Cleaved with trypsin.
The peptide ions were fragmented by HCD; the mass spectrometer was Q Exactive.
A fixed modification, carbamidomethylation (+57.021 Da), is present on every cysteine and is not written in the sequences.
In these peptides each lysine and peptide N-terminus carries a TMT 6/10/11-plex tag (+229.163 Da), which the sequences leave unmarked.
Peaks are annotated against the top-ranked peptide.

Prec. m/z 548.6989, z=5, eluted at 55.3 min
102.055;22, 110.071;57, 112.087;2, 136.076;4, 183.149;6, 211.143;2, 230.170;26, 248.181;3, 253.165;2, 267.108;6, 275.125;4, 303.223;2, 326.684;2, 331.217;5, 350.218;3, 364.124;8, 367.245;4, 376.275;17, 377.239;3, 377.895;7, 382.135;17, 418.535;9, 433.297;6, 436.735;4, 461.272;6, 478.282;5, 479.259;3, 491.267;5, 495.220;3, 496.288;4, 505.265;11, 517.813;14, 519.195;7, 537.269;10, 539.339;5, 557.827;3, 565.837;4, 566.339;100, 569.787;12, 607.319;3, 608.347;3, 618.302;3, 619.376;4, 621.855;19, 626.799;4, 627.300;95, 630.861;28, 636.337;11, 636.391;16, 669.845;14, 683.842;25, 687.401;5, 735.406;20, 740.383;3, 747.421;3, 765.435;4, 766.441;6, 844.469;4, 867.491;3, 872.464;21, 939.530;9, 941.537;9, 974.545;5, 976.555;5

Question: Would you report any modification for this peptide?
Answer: Negative.

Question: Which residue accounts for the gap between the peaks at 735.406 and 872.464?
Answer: Peak-to-peak difference 137.058; matches histidine (H), residue mass 137.059.

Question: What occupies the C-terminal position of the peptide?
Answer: Lysine, written K.

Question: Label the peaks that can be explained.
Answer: 566.339 y7 2+, 627.300 b8 2+, 110.071 immonium H, 630.861 y8 2+, 230.170 intact tag, 683.842 b9 2+, 102.055 immonium E, 872.464 b5, 735.406 b4, 621.855 y8-H2O 2+, 382.135 int HED, 376.275 y1, 636.391 y3, 517.813 y6 2+, 569.787 b7 2+, 505.265 b6 2+, 636.337 b3, 537.269 b2, 418.535 b8 3+, 364.124 int HED-H2O, 519.195 int HHED, 377.895 y7 3+, 183.149 int PL-CO, 461.272 y5 2+, 267.108 int HE, 539.339 y2, 687.401 y9 2+, 844.469 a5, 367.245 int PLR, 275.125 int HH, 765.435 y4, 136.076 immonium Y, 496.288 int EPLR, 436.735 b5 2+, 740.383 b10 2+, 377.239 b1, 557.827 y7-NH3 2+, 608.347 a3, 747.421 y4-H2O, 495.220 int HEDL, 112.087 immonium R-NH3, 211.143 int PL

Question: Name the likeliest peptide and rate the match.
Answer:
* FCVVHHEDLIEPLREPYK: confident, 99%

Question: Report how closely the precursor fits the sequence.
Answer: The computed m/z is 548.6997; the error is therefore -1.4 ppm.

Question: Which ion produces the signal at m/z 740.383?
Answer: Assignment for m/z 740.383: b10 2+, i.e. the first 10 residues (FCVVHHEDLI), charge 2+.